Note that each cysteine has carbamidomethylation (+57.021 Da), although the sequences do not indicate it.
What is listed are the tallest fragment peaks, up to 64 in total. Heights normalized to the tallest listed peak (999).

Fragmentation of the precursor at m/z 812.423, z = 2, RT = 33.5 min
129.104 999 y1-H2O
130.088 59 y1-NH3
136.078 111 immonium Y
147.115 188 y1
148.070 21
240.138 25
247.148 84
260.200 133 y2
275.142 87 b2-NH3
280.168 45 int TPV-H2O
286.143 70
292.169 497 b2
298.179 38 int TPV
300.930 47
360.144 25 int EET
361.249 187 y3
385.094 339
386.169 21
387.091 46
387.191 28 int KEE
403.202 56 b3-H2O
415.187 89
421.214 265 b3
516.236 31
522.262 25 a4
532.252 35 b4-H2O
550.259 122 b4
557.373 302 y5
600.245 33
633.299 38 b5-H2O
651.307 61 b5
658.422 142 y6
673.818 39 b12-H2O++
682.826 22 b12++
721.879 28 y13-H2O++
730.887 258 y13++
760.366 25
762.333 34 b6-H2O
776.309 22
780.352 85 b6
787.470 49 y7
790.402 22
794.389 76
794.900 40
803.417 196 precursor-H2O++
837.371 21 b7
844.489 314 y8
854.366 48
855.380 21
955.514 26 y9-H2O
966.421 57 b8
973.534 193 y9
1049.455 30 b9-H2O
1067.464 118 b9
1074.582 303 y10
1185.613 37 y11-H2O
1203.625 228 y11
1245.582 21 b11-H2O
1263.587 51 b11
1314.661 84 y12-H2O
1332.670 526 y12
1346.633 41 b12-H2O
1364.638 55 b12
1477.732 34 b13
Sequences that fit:
#1 YKEETEGETPVTIK 99%
Elemental formula: C71H114N16O27
Backbone bonds with an ion: 12 of 13
Protein's organism: Carnobacterium divergens
Precursor neutral mass: 1622.831 Da

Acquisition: Sample conditions: material: bacterial cells; medium: meat simulation medium; time: exponential growth phase. Protease used: trypsin. The fragmentation method was HCD, and the measurements were made on Q Exactive HF-X.